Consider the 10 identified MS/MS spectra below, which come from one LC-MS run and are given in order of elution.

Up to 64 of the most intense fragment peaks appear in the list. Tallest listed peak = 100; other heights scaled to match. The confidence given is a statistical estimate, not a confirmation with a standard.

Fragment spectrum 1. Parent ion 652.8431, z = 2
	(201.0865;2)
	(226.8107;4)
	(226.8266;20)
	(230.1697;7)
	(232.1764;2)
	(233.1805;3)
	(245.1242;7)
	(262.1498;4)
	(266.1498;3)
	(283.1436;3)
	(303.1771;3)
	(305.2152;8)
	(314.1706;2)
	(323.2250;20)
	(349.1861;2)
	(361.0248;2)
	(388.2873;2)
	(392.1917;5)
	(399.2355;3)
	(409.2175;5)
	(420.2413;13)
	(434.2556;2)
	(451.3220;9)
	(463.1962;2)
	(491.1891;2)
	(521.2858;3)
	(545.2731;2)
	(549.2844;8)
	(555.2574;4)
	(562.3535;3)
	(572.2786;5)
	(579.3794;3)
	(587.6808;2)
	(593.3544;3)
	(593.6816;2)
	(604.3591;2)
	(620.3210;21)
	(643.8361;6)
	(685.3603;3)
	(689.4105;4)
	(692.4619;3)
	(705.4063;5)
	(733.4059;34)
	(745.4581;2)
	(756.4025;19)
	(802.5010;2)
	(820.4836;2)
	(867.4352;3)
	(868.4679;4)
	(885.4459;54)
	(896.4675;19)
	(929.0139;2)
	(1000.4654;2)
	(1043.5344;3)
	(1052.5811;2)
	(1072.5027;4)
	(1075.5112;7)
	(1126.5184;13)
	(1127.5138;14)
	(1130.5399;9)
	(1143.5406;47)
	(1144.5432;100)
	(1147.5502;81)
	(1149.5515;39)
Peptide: (tmtpro)-DEALYFSR (high, 99%)
Marked peaks:
245.1242,y2-NH3
262.1498,y2
305.2152,cleaved tag
314.1706,EAL internal
392.1917,y3-NH3
409.2175,y3
420.2413,b1
521.2858,a2
549.2844,b2
555.2574,y4-NH3
572.2786,y4
620.3210,b3
643.8361,precursor-H2O^2
685.3603,y5
705.4063,a4
733.4059,b4
756.4025,y6
867.4352,y7-H2O
868.4679,a5
885.4459,y7
896.4675,b5
1043.5344,b6

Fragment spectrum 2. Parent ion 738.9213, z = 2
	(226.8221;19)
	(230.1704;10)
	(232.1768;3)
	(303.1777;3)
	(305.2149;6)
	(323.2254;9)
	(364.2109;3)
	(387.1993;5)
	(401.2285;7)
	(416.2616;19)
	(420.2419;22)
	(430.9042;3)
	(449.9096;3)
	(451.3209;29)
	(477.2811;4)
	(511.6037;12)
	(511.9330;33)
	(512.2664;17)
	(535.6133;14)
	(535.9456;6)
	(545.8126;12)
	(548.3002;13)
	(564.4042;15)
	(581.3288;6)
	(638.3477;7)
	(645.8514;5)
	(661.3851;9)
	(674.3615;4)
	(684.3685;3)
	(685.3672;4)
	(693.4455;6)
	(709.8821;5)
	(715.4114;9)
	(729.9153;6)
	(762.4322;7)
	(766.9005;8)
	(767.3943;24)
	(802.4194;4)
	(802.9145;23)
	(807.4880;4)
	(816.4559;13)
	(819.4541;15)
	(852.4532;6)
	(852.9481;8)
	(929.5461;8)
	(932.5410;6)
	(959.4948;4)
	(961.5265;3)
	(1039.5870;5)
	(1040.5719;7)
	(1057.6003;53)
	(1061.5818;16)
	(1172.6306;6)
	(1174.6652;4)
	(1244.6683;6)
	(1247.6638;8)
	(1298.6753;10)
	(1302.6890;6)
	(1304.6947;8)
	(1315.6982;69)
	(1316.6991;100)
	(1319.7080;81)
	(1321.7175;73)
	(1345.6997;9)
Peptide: (tmtpro)-DQITGIELAGR (high, 99%)
Marked peaks:
303.1777,y3
305.2149,cleaved tag
416.2616,y4
420.2419,b1
548.3002,b2
661.3851,b3
715.4114,y7
729.9153,precursor-H2O^2
762.4322,b4
816.4559,y8
819.4541,b5
929.5461,y9
932.5410,b6
1039.5870,y10-H2O
1040.5719,y10-NH3
1057.6003,y10
1061.5818,b7
1174.6652,b8

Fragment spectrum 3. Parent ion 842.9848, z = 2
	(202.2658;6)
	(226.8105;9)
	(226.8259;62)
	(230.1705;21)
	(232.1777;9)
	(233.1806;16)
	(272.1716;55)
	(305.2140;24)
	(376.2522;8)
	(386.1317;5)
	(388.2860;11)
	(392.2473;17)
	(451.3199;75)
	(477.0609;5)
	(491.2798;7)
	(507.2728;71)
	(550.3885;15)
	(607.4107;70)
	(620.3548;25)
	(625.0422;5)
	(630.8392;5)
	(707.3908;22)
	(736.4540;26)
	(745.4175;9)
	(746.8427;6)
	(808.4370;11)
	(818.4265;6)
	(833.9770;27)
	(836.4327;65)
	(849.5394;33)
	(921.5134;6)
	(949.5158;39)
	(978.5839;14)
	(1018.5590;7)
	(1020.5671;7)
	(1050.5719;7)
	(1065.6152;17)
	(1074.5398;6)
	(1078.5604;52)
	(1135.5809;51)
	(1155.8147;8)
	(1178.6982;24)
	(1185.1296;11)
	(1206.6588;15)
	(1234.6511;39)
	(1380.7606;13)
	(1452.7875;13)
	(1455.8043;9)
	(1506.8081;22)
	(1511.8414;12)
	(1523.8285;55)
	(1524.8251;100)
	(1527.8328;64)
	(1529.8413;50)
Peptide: (tmtpro)-SDLSELEGVK(tmtpro) (high, 99%)
Marked peaks:
305.2140,cleaved tag
392.2473,b1
451.3199,y1
507.2728,b2
550.3885,y2
607.4107,y3
620.3548,b3
707.3908,b4
736.4540,y4
808.4370,a5
818.4265,b5-H2O
833.9770,precursor-H2O^2
836.4327,b5
849.5394,y5
949.5158,b6
978.5839,y6
1050.5719,a7
1065.6152,y7
1078.5604,b7
1135.5809,b8
1178.6982,y8
1206.6588,a9
1234.6511,b9

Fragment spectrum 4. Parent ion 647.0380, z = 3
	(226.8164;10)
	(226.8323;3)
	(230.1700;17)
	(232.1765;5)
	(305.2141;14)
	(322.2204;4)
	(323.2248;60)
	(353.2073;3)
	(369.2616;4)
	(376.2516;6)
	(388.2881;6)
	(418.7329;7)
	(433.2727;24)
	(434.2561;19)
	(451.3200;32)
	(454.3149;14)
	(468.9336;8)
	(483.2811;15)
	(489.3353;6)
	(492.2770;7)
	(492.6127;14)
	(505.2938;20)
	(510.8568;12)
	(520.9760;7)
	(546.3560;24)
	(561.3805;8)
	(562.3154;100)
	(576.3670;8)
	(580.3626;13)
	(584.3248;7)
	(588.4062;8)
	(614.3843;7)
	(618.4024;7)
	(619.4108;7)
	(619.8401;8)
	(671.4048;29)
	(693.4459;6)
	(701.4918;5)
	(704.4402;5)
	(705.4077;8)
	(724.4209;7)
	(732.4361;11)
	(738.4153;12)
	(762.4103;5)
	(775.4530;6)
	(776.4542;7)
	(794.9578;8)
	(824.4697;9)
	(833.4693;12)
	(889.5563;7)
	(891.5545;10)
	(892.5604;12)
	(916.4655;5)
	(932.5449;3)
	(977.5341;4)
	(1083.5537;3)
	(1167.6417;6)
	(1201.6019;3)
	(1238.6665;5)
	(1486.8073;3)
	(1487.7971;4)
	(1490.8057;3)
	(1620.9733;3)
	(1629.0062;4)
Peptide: (tmtpro)-ASLEQVDQAIEK(tmtpro) (fairly high, 90%)
Marked peaks:
305.2141,cleaved tag
376.2516,b1
451.3200,y1
576.3670,b3
580.3626,y2
693.4459,y3
705.4077,b4
833.4693,b5
932.5449,b6

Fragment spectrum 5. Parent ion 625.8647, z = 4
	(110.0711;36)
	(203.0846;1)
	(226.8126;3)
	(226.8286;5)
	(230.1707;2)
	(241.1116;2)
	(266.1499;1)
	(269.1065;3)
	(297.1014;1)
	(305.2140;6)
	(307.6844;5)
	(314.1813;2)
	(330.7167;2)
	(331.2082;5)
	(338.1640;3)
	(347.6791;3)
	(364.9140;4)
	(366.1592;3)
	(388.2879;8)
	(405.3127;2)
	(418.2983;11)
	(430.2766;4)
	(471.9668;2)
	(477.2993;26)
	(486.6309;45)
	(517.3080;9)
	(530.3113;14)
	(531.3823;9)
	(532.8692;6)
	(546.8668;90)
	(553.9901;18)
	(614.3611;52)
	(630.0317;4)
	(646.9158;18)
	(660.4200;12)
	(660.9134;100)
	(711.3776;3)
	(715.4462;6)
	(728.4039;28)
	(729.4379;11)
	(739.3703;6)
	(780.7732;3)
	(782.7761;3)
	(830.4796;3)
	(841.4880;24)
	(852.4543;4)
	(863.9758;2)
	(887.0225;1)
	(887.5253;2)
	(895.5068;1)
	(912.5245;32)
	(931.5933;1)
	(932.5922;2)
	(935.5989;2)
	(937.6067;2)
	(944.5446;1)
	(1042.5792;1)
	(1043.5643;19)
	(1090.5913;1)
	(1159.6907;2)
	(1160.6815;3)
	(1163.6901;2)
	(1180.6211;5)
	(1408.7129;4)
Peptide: (tmtpro)-LIEK(tmtpro)PMHMALNPSVGVR (high, 99%)
Marked peaks:
110.0711,H immonium
203.0846,MA internal
241.1116,MH-CO internal
269.1065,MH internal
305.2140,cleaved tag
307.6844,y6^2
314.1813,y3-NH3
331.2082,y3
366.1592,PMH internal
418.2983,b1
430.2766,y4
486.6309,b7^3
517.3080,y5
530.3113,b8^3
531.3823,b2
546.8668,b4^2
553.9901,b9^3
614.3611,y6
660.4200,b3
660.9134,b6^2
711.3776,y7-NH3
728.4039,y7
729.4379,b7^2
830.4796,b9^2
841.4880,y8
887.0225,b10^2
887.5253,b10^2 13C
895.5068,y9-NH3
912.5245,y9
1043.5643,y10
1180.6211,y11
1408.7129,y13

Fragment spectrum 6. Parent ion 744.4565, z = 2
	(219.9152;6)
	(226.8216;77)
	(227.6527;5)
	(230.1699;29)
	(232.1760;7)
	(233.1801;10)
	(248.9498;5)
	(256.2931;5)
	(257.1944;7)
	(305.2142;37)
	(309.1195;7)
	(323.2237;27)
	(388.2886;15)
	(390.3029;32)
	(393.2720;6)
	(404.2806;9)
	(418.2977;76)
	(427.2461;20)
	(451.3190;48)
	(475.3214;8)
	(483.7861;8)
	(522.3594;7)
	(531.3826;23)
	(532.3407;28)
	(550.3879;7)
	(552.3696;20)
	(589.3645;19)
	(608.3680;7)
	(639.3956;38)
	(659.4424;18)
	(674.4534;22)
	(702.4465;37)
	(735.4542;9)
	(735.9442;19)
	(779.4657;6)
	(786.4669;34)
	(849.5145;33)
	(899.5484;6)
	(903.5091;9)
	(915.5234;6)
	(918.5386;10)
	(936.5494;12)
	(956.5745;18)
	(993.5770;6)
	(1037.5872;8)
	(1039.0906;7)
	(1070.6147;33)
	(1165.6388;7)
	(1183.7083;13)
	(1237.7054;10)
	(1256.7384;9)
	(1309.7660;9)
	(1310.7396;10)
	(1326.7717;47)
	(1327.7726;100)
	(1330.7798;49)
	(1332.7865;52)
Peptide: (tmtpro)-LNGLFSTK(tmtpro) (high, 99%)
Marked peaks:
305.2142,cleaved tag
390.3029,a1
418.2977,b1
451.3190,y1
532.3407,b2
552.3696,y2
589.3645,b3
639.3956,y3
674.4534,a4
702.4465,b4
735.4542,precursor-H2O^2
735.9442,precursor-NH3^2
786.4669,y4
849.5145,b5
899.5484,y5
918.5386,b6-H2O
936.5494,b6
956.5745,y6
1037.5872,b7
1070.6147,y7

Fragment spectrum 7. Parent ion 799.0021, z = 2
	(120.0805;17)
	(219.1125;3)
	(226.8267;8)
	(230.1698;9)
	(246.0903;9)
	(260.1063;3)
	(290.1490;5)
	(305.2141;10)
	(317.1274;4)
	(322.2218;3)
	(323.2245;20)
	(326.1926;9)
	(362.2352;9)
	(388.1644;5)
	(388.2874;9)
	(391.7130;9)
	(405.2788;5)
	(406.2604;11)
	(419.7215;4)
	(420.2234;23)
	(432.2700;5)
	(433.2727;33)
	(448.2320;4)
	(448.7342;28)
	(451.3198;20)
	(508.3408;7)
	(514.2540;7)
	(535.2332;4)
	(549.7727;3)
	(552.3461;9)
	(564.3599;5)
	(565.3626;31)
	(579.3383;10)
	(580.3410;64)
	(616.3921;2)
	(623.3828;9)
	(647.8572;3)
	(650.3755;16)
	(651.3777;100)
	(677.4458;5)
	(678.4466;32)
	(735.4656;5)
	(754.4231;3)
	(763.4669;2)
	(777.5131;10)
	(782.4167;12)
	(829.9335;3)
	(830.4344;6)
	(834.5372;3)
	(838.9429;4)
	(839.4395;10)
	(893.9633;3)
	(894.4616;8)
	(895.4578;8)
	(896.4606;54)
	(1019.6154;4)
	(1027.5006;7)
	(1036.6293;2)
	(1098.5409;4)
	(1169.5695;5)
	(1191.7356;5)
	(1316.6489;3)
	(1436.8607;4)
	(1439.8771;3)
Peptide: (tmtpro)-TPIFVNIGK(tmtpro) (fairly high, 90%)
Marked peaks:
120.0805,F immonium
305.2141,cleaved tag
406.2604,b1
451.3198,y1
508.3408,y2
616.3921,b3
735.4656,y4
763.4669,b4
834.5372,y5
1191.7356,y8

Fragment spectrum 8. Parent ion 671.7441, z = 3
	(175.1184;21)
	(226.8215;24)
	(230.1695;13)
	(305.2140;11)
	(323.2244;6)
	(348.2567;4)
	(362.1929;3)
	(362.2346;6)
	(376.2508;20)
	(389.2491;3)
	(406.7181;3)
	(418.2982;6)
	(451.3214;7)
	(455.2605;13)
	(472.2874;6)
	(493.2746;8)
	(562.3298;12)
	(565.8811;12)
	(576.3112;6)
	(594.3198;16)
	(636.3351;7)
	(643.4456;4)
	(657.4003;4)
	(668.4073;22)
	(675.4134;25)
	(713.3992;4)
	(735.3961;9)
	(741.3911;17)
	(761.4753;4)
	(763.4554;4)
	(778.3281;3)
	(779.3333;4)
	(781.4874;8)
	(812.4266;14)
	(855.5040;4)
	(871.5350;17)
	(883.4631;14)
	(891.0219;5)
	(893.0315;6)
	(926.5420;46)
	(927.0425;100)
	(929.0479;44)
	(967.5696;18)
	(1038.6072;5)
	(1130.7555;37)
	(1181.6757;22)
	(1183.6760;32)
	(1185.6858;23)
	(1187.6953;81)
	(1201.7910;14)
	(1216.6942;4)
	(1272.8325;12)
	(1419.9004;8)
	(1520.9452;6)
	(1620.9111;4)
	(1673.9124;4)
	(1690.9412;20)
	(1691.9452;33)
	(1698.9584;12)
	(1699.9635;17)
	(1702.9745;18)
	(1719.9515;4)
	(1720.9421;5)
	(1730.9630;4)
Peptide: (tmtpro)-GMTFAAPIK(tmtpro)VTLR (high, 99%)
Marked peaks:
175.1184,y1
305.2140,cleaved tag
362.2346,b1
389.2491,y3
493.2746,b2
565.8811,y7^2
576.3112,b3-H2O
594.3198,b3
643.4456,PIK(tmtpro) internal
713.3992,a4
741.3911,b4
763.4554,b9^2
812.4266,b5
883.4631,b6
1130.7555,y7
1201.7910,y8
1272.8325,y9
1419.9004,y10
1520.9452,y11

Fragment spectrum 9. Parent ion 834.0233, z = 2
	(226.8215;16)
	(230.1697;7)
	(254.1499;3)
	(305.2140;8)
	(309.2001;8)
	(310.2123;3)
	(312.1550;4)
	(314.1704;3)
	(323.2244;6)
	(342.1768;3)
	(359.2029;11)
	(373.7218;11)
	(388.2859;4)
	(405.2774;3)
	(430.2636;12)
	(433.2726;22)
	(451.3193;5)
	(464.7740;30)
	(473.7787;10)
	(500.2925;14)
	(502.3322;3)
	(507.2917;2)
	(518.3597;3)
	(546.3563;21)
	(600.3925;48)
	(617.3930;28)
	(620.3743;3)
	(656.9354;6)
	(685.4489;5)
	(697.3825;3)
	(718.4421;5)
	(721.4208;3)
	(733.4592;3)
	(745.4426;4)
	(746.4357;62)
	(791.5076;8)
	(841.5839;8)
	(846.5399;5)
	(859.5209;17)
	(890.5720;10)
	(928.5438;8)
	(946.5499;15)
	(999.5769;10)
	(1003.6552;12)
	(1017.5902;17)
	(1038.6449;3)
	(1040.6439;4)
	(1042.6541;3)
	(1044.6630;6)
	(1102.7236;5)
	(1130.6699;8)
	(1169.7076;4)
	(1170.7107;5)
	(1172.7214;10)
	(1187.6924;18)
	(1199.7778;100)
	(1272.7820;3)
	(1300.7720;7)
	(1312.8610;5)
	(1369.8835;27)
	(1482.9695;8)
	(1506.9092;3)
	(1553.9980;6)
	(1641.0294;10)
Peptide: (tmtpro)-MALILIEQK(tmtpro) (fairly high, 85%)
Marked peaks:
305.2140,cleaved tag
451.3193,y1
507.2917,b2
620.3743,b3
733.4592,b4
846.5399,b5
Likely co-fragmented peptide: (tmtpro)-QLAEISALGLPVIVK(tmtpro)PSR, charge 3, m/z 833.85; its peaks: y3 359.2029, b2 546.3563, b3 617.3930, b4 746.4357, y4 791.5076, b5 859.5209, y5 890.5720, b6 946.5499, y6 1003.6552, b7 1017.5902, y7 1102.7236, b8 1130.6699, b9 1187.6924, y8 1199.7778, b10 1300.7720, y9 1312.8610, y10 1369.8835, y11 1482.9695, y12 1553.9980, y13 1641.0294

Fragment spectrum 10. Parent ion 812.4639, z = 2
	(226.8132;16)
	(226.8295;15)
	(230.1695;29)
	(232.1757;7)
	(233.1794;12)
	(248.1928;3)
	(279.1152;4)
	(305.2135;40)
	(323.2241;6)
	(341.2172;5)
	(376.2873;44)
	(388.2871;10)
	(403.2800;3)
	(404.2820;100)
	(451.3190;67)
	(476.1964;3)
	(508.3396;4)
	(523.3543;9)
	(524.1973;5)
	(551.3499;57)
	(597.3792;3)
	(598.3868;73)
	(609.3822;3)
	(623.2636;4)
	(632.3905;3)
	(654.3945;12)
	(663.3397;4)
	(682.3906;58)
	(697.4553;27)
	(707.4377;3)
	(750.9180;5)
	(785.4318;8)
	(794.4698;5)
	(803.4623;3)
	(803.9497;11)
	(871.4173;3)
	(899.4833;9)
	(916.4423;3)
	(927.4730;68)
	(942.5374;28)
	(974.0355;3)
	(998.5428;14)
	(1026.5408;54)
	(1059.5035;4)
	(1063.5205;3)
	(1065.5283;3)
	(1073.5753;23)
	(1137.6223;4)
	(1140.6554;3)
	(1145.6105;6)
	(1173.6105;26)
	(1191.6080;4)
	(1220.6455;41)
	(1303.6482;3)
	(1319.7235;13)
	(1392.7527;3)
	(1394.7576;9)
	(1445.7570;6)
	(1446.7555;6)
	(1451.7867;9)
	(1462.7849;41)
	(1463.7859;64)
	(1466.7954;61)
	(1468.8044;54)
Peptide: (tmtpro)-VFMMNVFK(tmtpro) (high, 99%)
Marked peaks:
279.1152,FM internal
305.2135,cleaved tag
376.2873,a1
404.2820,b1
451.3190,y1
476.1964,MMNV internal
523.3543,a2
524.1973,FMMN internal
551.3499,b2
598.3868,y2
654.3945,a3
682.3906,b3
697.4553,y3
794.4698,y4-NH3
803.4623,precursor-H2O^2
803.9497,precursor-NH3^2
899.4833,a5
927.4730,b5
942.5374,y5
998.5428,a6
1026.5408,b6
1073.5753,y6
1145.6105,a7
1173.6105,b7
1220.6455,y7

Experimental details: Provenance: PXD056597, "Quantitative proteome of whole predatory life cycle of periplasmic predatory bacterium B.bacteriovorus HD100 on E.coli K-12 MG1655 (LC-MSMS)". The sample analysed here came from Bdellovibrio bacteriovorus HD100. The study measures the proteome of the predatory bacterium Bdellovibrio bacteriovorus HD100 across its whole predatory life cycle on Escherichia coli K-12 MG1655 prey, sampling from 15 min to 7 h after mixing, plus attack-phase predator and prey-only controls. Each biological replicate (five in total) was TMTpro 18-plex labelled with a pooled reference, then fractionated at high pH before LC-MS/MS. Conditions of this sample: strain: HD100 and K-12 MG1655; material: cell pellet; genotype: wild type; medium: Ca/HEPES buffer. Protease used: trypsin. Spectrometer: Orbitrap Fusion Lumos.